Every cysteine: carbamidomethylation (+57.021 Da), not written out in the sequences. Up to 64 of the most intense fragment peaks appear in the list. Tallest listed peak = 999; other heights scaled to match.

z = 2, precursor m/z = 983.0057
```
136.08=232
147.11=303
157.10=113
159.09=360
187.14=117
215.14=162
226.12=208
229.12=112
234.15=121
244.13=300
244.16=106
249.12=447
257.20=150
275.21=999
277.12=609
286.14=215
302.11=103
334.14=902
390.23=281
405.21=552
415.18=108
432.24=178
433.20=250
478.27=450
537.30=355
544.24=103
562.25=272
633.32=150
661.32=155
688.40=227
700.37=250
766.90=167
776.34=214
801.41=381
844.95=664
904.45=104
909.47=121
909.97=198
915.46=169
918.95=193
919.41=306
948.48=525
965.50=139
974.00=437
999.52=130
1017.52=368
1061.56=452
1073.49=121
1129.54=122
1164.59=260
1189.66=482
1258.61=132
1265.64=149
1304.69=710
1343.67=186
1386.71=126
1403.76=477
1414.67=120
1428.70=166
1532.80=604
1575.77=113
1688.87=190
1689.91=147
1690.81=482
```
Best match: FEGVEVDKLFTYFDKK (near certain, 99%)
PTMs: none
Calculated monoisotopic mass: 1963.9931 Da
Matched intensity: 79%
Cleavages seen: 15 of 15
Precursor neutral mass: 1963.997 Da
Order not fixed by the main ion series: none
Peak labels:
- 147.11: y1 +K
- 275.21: y2 +K
- 390.23: y3 +D
- 537.30: y4 +F
- 700.37: y5 +Y
- 801.41: y6 +T
- 948.48: y7 +F
- 1061.56: y8 +L
- 1189.66: y9 +K
- 1304.69: y10 +D
- 1403.76: y11 +V
- 1532.80: y12 +E
- 766.90: y12^2
- 1688.87: y14 +GV
- 844.95: y14^2
- 909.47: y15^2 +E
- 277.12: b2 +FE
- 334.14: b3 +G
- 433.20: b4 +V
- 562.25: b5 +E
- 661.32: b6 +V
- 776.34: b7 +D
- 904.45: b8 +K
- 1017.52: b9 +L
- 1164.59: b10 +F
- 1265.64: b11 +T
- 633.32: b11^2
- 1428.70: b12 +Y
- 1575.77: b13 +F
- 1690.81: b14 +D
- 257.20: y2-H2O
- 544.24: b5-H2O
- 999.52: b9-H2O
- 249.12: a2
- 405.21: a4
- 974.00: parent-H2O^2
- 157.10: int GV
- 229.12: int VE
- 244.13: int DK
- 286.14: int EGV
- 415.18: int EGVE
- 136.08: imm(Y)
- 909.97: y15^2 iso1

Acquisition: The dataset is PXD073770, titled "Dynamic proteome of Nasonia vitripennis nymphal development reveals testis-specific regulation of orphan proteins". The material is from Nasonia vitripennis. Proteolysis was carried out with trypsin. MS instrument: Q Exactive HF.